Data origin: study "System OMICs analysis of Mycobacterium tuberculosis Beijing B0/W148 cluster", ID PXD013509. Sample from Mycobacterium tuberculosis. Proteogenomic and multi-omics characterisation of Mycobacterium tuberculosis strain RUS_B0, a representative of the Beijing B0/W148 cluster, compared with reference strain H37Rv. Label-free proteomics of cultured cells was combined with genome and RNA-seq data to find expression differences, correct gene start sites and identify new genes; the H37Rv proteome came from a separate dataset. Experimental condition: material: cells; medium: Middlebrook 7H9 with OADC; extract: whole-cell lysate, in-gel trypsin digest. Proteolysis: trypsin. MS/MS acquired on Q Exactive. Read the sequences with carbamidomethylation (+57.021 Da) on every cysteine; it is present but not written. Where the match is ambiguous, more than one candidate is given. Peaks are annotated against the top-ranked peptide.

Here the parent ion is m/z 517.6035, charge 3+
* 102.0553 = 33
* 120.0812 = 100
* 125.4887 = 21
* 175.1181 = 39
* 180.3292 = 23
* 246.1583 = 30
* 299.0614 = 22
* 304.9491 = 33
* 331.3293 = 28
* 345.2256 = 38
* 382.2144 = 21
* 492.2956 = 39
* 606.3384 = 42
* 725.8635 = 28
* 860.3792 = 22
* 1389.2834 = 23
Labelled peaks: E immonium 102.0553 | F immonium 120.0812 | y1 175.1181 | y2 246.1583 | y3 345.2256 | y4 492.2956 | y5 606.3384
Sequence: AGANLFELENFVAR (strong)
Monoisotopic mass: 1549.7889 Da; Error: -0.1 ppm; Protein match: Bacterioferritin BfrB (bfrB, P9WNE5); Protein positions: 149-162